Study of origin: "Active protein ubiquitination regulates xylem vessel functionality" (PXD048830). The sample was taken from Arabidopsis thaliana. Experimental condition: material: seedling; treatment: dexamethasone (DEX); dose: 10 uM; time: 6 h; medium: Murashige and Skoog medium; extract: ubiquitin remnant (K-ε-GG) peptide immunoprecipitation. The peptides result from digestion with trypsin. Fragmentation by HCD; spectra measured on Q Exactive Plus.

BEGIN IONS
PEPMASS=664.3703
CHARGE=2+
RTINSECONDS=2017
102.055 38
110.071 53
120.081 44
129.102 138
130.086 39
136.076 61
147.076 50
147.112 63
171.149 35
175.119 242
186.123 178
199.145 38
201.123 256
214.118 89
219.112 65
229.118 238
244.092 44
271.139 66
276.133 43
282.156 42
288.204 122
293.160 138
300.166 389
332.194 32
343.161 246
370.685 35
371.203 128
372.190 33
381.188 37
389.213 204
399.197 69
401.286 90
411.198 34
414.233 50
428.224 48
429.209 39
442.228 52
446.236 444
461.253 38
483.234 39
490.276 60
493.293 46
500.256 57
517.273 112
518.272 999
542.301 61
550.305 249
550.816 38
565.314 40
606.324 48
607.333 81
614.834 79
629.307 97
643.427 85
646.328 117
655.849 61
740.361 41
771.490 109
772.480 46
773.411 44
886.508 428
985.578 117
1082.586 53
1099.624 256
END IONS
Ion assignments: 175.119 -> y1, 288.204 -> y2, 401.286 -> y3, 643.427 -> y4, 771.490 -> y5, 886.508 -> y6, 985.578 -> y7, 493.293 -> y7^2, 1099.624 -> y8, 614.834 -> y9^2, 229.118 -> b2, 343.161 -> b3, 442.228 -> b4, 1082.586 -> y8-NH3, 606.324 -> y9-NH3^2, 201.123 -> a2, 414.233 -> a4, 655.849 -> p-NH3^2, 102.055 -> immonium E
Call: VENVDQK[GG]LLR (very strong)
Modified residues: a diglycine remnant of ubiquitin on K7
Precursor error: +0.4 ppm
Matched intensity: 35%
Bond coverage: 9 of 9
Measured neutral mass: 1326.726 Da
Order not fixed by the main ion series: none